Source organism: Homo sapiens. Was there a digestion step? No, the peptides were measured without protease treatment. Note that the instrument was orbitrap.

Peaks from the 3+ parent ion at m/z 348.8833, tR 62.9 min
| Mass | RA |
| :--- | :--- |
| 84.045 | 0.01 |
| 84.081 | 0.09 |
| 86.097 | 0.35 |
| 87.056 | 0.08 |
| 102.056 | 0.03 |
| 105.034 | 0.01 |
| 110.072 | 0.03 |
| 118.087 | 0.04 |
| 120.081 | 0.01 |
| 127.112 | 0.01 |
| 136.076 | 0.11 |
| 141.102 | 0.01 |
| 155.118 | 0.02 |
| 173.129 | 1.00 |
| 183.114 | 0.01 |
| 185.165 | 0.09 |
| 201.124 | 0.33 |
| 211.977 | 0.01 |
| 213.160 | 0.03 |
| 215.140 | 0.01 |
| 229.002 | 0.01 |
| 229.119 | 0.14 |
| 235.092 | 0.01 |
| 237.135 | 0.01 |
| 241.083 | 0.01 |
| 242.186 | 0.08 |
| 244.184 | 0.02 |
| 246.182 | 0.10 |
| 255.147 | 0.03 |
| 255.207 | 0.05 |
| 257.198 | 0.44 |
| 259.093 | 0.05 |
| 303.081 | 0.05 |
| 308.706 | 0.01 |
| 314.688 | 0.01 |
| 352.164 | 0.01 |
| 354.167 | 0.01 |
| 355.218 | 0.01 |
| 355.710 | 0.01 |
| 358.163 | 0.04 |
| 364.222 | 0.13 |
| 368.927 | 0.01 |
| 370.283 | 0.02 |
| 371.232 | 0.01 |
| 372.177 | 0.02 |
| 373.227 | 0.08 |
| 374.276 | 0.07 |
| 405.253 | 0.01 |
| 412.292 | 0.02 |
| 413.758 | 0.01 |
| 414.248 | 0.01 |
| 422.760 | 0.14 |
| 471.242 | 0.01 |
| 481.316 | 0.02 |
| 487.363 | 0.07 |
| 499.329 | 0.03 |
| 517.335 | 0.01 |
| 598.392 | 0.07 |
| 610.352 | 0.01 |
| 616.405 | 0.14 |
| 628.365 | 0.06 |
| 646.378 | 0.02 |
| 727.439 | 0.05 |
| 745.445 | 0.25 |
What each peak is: 118.087: y1, 246.182: y2, 374.276: y3, 487.363: y4, 244.184: y4++, 616.405: y5, 308.706: y5++, 745.445: y6, 373.227: y6++, 422.760: y7++, 201.124: b2, 598.392: y5-H2O, 727.439: y6-H2O, 364.222: y6-H2O++, 413.758: y7-H2O++, 414.248: y7-NH3++, 183.114: b2-H2O, 173.129: a2, 185.165: internal LV-CO, 213.160: internal LV, 229.119: internal VE, 241.083: internal EE-H2O, 242.186: internal LK, 257.198: internal KK, 259.093: internal EE, 354.167: internal EEL-H2O, 358.163: internal VEE, 370.283: internal LKK, 371.232: internal ELK, 372.177: internal EEL, 499.329: internal ELKK, 84.045: Imm-E-H2O, 84.081: Imm-K-NH3, 86.097: Imm-L/I, 102.056: Imm-E
Best hit: SLVEELKKV
Reliability: 99%
Modified residues: none
Formula: C47H85N11O15
Intensity explained: 85%
Cleavages seen: 7 of 8
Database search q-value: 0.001
Observed mass: 1043.628 Da